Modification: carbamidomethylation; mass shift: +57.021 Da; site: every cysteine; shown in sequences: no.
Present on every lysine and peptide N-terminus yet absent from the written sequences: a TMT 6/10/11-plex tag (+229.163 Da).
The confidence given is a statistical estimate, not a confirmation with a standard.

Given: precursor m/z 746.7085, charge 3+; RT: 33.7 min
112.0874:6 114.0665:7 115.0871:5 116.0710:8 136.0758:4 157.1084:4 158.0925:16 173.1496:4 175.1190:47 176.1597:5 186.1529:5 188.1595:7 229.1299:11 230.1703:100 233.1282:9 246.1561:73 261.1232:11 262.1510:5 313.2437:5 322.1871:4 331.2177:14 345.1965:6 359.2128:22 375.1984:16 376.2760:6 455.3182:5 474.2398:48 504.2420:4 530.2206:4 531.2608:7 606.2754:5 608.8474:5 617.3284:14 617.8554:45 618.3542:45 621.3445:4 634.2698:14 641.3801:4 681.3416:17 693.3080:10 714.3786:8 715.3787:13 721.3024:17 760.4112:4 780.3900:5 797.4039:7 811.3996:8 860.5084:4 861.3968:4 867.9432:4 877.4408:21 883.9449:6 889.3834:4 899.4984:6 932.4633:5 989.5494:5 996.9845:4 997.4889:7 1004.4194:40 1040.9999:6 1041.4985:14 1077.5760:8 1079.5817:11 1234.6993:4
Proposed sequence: EDCSPADKPYIEEAR
Reliability: 0.99
Other contenders: none
Modifications: only the fixed ones; Molecular formula: C90[13C]8H154N22[15N]2O33S; Theoretical neutral mass: 2237.1040 Da; Bonds covered: 12 of 14; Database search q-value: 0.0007; Protein's organism: Mus musculus; Residues the ladder does not order: P5-D7
Fragment ions: 112.0874: imm(R-NH3); 136.0758: imm(Y); 157.1084: y1-H2O; 158.0925: y1-NH3; 175.1190: y1; 229.1299: y2-NH3; 230.1703: tag ion; 233.1282: PY-CO internal; 246.1561: y2; 261.1232: PY internal; 331.2177: a1; 359.2128: b1; 375.1984: y3; 455.3182: KP internal; 474.2398: b2; 504.2420: y4; 606.2754: a3; 608.8474: y8-H2O^2; 617.3284: y5; 617.8554: y8^2; 618.3542: y8^2 13C; 634.2698: b3; 641.3801: PADK internal; 681.3416: b8^2; 693.3080: a4; 721.3024: b4; 780.3900: y6; 811.3996: b10^2; 867.9432: b11^2; 877.4408: y7; 932.4633: b12^2; 996.9845: b13^2; 997.4889: b13^2 13C; 1004.4194: b7; 1234.6993: y8

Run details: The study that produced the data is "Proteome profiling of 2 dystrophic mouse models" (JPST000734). Source species: Mus musculus. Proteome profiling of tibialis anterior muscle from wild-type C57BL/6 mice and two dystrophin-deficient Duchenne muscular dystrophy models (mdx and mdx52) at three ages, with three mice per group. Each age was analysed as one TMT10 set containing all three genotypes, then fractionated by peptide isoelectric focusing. Recorded for this sample: strain: C57BL/6 background; material: tibialis anterior muscle; health: mixed: healthy and Duchenne muscular dystrophy models; time: 16 weeks of age; multiplexed genotypes: wild type, mdx, mdx52 (3 mice each); fraction: IEF fraction 21. Enzyme used for proteolysis: trypsin. Precursors were fragmented using HCD; instrument: Q Exactive.